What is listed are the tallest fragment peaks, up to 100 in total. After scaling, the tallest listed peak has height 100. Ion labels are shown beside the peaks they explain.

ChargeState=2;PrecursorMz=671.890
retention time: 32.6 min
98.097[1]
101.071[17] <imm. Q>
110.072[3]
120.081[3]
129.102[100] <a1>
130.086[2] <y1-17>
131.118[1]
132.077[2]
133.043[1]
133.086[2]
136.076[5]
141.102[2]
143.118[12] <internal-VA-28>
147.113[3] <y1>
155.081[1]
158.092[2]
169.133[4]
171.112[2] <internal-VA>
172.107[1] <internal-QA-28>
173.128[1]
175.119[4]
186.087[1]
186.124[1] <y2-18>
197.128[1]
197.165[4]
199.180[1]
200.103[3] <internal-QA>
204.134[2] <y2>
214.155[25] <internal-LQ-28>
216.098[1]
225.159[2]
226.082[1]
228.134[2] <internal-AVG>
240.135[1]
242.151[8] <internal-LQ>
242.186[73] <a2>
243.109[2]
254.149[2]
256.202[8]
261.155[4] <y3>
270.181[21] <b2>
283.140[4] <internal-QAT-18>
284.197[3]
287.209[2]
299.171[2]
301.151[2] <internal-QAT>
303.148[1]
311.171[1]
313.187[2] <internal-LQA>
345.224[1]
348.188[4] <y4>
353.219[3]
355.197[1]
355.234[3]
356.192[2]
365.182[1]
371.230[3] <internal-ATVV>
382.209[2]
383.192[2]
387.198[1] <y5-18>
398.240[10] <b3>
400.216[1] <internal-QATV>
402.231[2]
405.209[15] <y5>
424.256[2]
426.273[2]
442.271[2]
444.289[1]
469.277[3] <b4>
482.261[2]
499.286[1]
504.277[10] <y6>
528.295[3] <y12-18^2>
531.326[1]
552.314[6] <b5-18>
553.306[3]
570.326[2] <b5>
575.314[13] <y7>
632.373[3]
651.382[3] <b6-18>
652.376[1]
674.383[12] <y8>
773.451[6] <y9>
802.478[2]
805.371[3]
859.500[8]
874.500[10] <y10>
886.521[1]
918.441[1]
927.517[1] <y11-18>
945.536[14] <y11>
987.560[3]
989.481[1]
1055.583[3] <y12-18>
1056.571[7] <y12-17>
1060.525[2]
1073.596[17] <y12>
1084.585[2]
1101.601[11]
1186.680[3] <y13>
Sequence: [Carbamidomethyl]-VLQATVVAVGSGGK
ID confidence: medium

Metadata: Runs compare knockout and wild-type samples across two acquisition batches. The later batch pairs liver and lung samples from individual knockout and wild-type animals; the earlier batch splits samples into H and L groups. The sample: material: liver. Proteins were digested with trypsin. Frag. method: HCD.